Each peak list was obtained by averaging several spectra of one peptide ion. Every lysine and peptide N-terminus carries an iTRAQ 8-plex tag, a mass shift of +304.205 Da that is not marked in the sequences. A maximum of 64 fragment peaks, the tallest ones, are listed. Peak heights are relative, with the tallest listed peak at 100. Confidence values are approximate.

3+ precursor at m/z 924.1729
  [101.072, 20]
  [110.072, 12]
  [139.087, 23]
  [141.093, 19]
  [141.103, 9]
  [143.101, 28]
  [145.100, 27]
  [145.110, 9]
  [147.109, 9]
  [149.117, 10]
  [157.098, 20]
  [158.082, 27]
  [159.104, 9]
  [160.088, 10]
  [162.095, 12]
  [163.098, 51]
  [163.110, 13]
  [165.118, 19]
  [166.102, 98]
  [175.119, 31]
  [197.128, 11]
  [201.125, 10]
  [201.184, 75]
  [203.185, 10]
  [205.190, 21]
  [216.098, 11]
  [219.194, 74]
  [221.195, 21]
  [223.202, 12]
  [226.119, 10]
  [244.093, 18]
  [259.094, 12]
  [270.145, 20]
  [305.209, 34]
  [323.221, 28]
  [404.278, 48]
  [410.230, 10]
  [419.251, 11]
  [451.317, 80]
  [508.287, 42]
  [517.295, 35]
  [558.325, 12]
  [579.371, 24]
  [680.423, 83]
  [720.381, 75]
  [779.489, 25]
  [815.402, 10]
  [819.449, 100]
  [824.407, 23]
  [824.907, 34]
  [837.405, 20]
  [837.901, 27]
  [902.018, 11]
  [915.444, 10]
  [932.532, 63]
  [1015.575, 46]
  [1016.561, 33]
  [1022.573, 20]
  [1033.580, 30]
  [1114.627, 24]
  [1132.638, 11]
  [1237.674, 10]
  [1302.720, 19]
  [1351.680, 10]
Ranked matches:
- VNSDVLTVSTVNSQDQVTQK, confident, 99%
Chemical formula: C103[13C]14H200N32[15N]2O42 | Monoisotopic mass: 2769.4970 Da | Matched intensity: 42% | Bonds covered: 12 of 19 | Source protein: DNA-binding protein Fis (fis, P0A6R3) | Residues: 6-25
Peaks accounted for: 101.072 = immonium Q | 305.209 = tag ion | 404.278 = b1 | 451.317 = y1 | 579.371 = y2 | 680.423 = y3 | 720.381 = b4 | 779.489 = y4 | 819.449 = b5 | 932.532 = b6 | 1015.575 = b7-H2O | 1016.561 = b7-NH3 | 1022.573 = y6 | 1033.580 = b7 | 1114.627 = b8-H2O | 1132.638 = b8 | 1237.674 = y8 | 1302.720 = b10-H2O

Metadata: Sample from Escherichia coli. Fragmentation was done with HCD.